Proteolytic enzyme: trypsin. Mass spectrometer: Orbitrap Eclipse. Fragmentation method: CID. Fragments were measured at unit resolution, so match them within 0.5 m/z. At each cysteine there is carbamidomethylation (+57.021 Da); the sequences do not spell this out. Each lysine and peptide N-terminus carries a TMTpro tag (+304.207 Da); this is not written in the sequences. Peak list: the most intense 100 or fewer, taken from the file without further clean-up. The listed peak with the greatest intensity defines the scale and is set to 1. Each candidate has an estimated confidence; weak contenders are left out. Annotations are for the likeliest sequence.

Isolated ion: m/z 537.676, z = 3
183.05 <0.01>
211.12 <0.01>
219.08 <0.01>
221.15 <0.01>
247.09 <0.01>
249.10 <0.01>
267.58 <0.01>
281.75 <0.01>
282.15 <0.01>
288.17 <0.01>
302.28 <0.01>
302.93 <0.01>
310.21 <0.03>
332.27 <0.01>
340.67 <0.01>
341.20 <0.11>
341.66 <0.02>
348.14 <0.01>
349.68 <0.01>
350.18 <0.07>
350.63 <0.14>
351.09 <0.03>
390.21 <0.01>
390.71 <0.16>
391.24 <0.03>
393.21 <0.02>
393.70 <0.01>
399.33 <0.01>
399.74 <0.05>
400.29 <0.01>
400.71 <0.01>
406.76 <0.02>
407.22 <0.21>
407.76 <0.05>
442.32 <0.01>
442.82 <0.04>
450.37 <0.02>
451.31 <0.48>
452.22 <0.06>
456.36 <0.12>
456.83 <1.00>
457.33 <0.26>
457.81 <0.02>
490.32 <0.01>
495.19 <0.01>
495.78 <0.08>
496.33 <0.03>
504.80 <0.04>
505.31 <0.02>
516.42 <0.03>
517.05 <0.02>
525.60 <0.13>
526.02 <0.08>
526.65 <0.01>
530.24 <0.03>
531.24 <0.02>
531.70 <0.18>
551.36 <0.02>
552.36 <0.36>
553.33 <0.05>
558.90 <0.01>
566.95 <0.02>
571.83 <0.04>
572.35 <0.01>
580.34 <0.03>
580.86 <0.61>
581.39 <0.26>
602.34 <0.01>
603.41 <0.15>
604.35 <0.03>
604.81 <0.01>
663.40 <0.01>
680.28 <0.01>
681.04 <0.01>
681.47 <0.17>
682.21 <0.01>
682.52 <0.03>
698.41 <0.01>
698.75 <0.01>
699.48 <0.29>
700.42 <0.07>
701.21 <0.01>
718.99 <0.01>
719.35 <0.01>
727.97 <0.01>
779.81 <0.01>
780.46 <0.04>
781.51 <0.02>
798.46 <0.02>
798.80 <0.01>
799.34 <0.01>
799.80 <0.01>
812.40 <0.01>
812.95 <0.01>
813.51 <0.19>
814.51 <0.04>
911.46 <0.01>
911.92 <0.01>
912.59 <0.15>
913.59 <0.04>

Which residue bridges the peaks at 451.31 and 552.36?
A gap of 101.05 fits threonine (T), residue mass 101.05.

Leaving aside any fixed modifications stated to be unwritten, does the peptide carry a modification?
Modifications to report: none.

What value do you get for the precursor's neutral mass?
1610.006 Da, which is the difference m/z − 1.00728 multiplied by 3.

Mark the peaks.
{"451.31": "y1 +K", "552.36": "y2 +T", "699.48": "y3 +F", "350.18": "y3^2", "399.74": "y4^2 +V", "456.36": "y5^2 +I", "504.80": "y6^2 +P", "603.41": "b4", "813.51": "b6 +PI", "407.22": "b6^2", "912.59": "b7 +V", "530.24": "b8^2 +F", "580.86": "b9^2 +T", "681.47": "y3-18", "780.46": "y4-18", "495.78": "y6-18^2", "571.83": "b9-18^2", "531.70": "precursor-18^3", "452.22": "y1+i", "553.33": "y2+i", "604.35": "b4+i", "781.51": "y4-18+i", "814.51": "b6+i", "913.59": "b7+i"}

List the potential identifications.
GAGLPIVFTK
Reliability: 99%

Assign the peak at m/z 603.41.
For m/z 603.41, the assignment is b4: the first 4 residues (GAGL), charge 1+.

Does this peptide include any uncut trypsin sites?
No site was missed.

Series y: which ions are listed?
y1, y2, y3, y4, y5 and y6.